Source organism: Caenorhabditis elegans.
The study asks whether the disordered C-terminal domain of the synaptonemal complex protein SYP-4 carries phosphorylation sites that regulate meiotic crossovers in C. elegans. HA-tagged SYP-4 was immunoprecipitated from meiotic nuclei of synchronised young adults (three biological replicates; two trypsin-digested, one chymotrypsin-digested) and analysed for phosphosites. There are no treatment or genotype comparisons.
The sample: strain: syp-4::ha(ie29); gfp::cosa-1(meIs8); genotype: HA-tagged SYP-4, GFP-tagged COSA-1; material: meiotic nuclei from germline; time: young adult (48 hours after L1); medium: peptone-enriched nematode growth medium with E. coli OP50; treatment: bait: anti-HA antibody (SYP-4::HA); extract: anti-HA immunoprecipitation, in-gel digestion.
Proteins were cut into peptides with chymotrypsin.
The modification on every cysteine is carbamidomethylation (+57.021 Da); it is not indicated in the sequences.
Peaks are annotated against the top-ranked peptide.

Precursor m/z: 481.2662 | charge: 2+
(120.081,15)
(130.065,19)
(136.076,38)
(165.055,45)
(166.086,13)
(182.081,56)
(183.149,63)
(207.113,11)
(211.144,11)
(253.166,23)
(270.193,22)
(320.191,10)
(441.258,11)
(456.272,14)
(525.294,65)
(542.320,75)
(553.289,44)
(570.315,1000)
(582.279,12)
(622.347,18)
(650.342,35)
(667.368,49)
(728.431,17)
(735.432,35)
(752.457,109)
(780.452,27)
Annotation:
- 182.081: y1 +Y
- 270.193: b2 +LR
- 456.272: b3 +W
- 570.315: b4 +N
- 667.368: b5 +P
- 780.452: b6 +I
- 253.166: b2-NH3
- 553.289: b4-NH3
- 650.342: b5-NH3
- 542.320: a4
- 752.457: a6
- 183.149: int(PI-CO)
- 211.144: int(PI)
- 136.076: imm Y
Likeliest peptide: LRWNPIY
Conf.: secure, 99%
Modified residues: none
Monoisotopic mass: 960.5181 Da
Error: -0.3 ppm
Bond coverage: 5 of 6
Protein match: Delta(12) fatty acid desaturase fat-2 (fat-2, G5EGA5)
Residues: 172-178
Taxon: Caenorhabditis elegans
Precursor neutral mass: 960.518 Da
Stretches of unproven order: L1-R2